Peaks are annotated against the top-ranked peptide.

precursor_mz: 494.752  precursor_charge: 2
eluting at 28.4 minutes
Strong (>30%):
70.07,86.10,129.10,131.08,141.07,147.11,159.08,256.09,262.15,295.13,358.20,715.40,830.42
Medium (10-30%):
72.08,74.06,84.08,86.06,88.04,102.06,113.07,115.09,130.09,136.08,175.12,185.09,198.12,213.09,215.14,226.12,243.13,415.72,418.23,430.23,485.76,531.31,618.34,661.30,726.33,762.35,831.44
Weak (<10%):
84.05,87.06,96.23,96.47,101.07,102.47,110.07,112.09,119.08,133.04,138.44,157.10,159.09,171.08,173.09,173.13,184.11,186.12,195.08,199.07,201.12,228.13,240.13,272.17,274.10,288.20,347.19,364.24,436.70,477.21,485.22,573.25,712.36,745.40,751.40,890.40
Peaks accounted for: 147.11 = y(1)+ +K; 347.19 = y(3)+ +AE; 418.23 = y(4)+ +A; 531.31 = y(5)+ +L; 618.34 = y(6)+ +S; 715.40 = y(7)+ +P; 358.20 = y(7)++; 830.42 = y(8)+ +D; 415.72 = y(8)++; 159.08 = b(2)+ +GT; 274.10 = b(3)+ +D; 129.10 = y(1)-H2O+; 130.09 = y(1)-NH3+; 141.07 = b(2)-H2O+; 256.09 = b(3)-H2O+; 131.08 = a(2)+; 157.10 = internal-PS-CO; 173.13 = internal-SL-CO; 185.09 = internal-PS; 201.12 = internal-SL; 213.09 = internal-DP; 70.07 = Imm-P; 74.06 = Imm-T; 84.05 = Imm-E-H2O; 84.08 = Imm-K-NH3; 86.10 = Imm-L/I; 88.04 = Imm-D; 102.06 = Imm-E
Best candidate: GTDPSLAAEK [99%]
PTMs: none; Chemical formula: C41H69N11O17; Theoretical neutral mass: 987.4873 Da; Protein match: histone acetyltransferase (WBGene00112219, A0A8R1YJM0); Taxon: Pristionchus pacificus

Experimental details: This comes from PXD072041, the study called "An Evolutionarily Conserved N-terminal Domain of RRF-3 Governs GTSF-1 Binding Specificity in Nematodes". The study's record names Caenorhabditis briggsae and Pristionchus pacificus. Experimental condition: material: whole animals (gravid adults); genotype: wild type; treatment: IgG control (rabbit IgG); time: adult; extract: immunoprecipitation. Digested with trypsin. Recorded with HCD fragmentation (instrument: Q Exactive Plus).